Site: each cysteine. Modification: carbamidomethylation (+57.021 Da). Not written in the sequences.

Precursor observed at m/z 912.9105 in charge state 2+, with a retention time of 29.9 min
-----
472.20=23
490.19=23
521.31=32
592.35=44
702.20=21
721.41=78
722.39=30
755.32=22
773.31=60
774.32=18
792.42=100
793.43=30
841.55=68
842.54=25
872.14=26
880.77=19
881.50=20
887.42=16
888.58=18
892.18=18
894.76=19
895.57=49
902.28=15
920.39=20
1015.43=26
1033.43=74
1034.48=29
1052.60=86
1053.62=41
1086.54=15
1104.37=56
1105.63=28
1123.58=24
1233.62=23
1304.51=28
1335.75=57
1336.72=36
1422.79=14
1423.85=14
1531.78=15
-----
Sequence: (-17.03)-QGSM(+15.99)SPDAFLAEANLM(+15.99)K
Match probability: 99%
Modified residues: cyclisation to pyroglutamate on the N-terminus, oxidation on M4 and oxidation on M16
Formula: C77H121N19O28S2
Monoisotopic mass: 1823.8070 Da
Error: -0.3 ppm
Explained intensity: 82%
Bonds covered: 10 of 16
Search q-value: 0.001
Source protein: Tyrosine-protein kinase Lck (LCK, P06239)
Position in protein: 277-293
Observed mass: 1823.806 Da
Order taken from the database: Q1-M4, P6-D7, N14-L15, M16-K17
Marked peaks:
  472.20 b5-H2O
  490.19 b5
  521.31 y4
  592.35 y5
  702.20 b7
  721.41 y6
  722.39 y6 M+1
  755.32 b8-H2O
  773.31 b8
  774.32 b8 M+1
  792.42 y7
  793.43 y7 M+1
  887.42 y8-H2O
  888.58 y8-NH3
  902.28 b9-H2O
  920.39 b9
  1015.43 b10-H2O
  1033.43 b10
  1034.48 b10 M+1
  1052.60 y9
  1053.62 y9 M+1
  1086.54 b11-H2O
  1104.37 b11
  1105.63 y10-H2O
  1123.58 y10
  1233.62 b12
  1304.51 b13
  1335.75 y12
  1336.72 y12 M+1
  1422.79 y13
  1423.85 y13 M+1
  1531.78 b15

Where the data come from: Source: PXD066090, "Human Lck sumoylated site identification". The origin of the sample is Homo sapiens. Recorded for this sample: strain: HEK293T; material: cells; genotype: overexpression of Flag-Lck and Myc-SUMO1 T95R; extract: anti-Flag immunoprecipitate, SDS-PAGE gel band. Enzyme used for proteolysis: trypsin. MS/MS on LTQ Orbitrap Elite, fragmentation by CID. Fragment tolerance: 0.5 m/z.